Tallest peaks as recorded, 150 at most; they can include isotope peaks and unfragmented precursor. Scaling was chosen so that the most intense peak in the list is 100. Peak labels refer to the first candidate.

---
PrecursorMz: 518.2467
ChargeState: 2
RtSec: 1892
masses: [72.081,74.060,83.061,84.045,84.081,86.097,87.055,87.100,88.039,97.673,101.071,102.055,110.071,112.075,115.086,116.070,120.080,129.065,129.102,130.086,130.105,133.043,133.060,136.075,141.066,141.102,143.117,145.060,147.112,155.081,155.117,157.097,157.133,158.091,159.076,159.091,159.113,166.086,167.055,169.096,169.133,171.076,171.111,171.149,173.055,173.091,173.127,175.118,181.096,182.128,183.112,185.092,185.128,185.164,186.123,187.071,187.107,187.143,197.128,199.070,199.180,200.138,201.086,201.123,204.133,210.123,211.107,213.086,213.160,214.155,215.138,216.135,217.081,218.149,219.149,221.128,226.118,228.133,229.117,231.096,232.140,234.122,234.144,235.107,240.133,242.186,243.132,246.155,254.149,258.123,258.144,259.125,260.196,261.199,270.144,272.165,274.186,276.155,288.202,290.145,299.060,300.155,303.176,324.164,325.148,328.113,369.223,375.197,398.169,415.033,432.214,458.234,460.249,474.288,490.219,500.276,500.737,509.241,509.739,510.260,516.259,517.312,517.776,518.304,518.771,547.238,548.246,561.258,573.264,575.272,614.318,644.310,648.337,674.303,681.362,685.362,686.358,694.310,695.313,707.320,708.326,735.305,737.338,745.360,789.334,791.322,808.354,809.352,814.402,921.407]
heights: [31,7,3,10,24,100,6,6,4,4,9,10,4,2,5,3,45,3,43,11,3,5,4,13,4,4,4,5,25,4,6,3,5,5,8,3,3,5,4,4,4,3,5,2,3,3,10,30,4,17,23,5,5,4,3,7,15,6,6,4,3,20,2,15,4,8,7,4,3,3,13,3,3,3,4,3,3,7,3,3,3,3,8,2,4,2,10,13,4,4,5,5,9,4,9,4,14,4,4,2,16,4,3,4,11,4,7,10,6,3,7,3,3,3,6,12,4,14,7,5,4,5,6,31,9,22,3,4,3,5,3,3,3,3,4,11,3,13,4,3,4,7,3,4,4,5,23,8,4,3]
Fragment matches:
175.118,y1
246.155,y2
375.197,y3
490.219,y4
547.238,y5
694.310,y6
808.354,y7
228.133,b2
158.091,y1-NH3
791.322,y7-NH3
210.123,b2-H2O
211.107,b2-NH3
324.164,b3-H2O
325.148,b3-NH3
101.071,a1
200.138,a2
509.241,p-H2O++
72.081,immonium V
84.045,immonium E-H2O
87.055,immonium N
88.039,immonium D
102.055,immonium E
120.080,immonium F
509.739,p-H2O++ 13C
548.246,y5 13C
695.313,y6 13C
809.352,y7 13C
Candidates:
1. QVNFGDEAR	99%
Formula: C43H66N14O16
Theoretical neutral mass: 1034.4781 Da
Error: +0.7 ppm
Intensity explained: 28%
Cleavages seen: 7 of 8
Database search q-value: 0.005
Order not shown by the fragments: Q1-V2

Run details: Enzyme used for proteolysis: trypsin. Data were collected with HCD fragmentation on Q Exactive Plus.